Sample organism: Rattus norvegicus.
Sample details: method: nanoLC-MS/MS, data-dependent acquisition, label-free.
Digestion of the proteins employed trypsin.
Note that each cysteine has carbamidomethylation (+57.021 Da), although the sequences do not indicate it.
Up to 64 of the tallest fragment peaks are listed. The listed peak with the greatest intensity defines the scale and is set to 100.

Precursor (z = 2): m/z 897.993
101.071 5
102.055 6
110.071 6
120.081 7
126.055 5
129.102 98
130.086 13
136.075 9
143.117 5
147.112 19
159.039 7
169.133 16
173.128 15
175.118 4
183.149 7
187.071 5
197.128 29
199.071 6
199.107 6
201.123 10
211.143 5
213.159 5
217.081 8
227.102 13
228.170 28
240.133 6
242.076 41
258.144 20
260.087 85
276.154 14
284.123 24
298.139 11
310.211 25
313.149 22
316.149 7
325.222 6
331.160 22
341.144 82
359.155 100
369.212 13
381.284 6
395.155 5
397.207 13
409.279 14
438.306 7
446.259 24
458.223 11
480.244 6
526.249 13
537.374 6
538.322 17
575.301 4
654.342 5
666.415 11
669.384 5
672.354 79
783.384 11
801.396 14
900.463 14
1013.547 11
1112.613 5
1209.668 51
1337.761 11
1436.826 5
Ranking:
1. [Carbamyl]-DTVVKPVIVEPEGIEK - highly likely, 90%
Mods: carbamylation on the N-terminus
Molecular formula: C80H135N19O27
Calculated monoisotopic mass: 1793.9775 Da
Intensity explained: 86%
Order not fixed by the main ion series: G13-I14
Peak identities:
- 102.055: immonium E
- 129.102: y1-H2O
- 130.086: y1-NH3
- 147.112: y1
- 159.039: b1
- 169.133: internal PV-CO
- 173.128: internal TV-CO
- 187.071: internal EG
- 197.128: internal PV
- 199.107: internal EP-CO
- 201.123: internal TV
- 213.159: internal VI
- 227.102: internal EP
- 228.170: internal VK
- 242.076: b2-H2O
- 258.144: y2-H2O
- 260.087: b2
- 276.154: y2
- 284.123: internal PEG
- 310.211: internal PVI
- 325.222: internal VKP
- 331.160: a3
- 341.144: b3-H2O
- 359.155: b3
- 397.207: internal PEGI
- 409.279: internal PVIV
- 438.306: internal KPVI
- 446.259: y4
- 458.223: b4
- 526.249: internal PEGIE
- 538.322: internal PVIVE
- 575.301: y5
- 654.342: y6-H2O
- 669.384: y12^2
- 672.354: y6
- 783.384: y7-H2O
- 801.396: y7
- 900.463: y8
- 1013.547: y9
- 1112.613: y10
- 1209.668: y11
- 1337.761: y12
- 1436.826: y13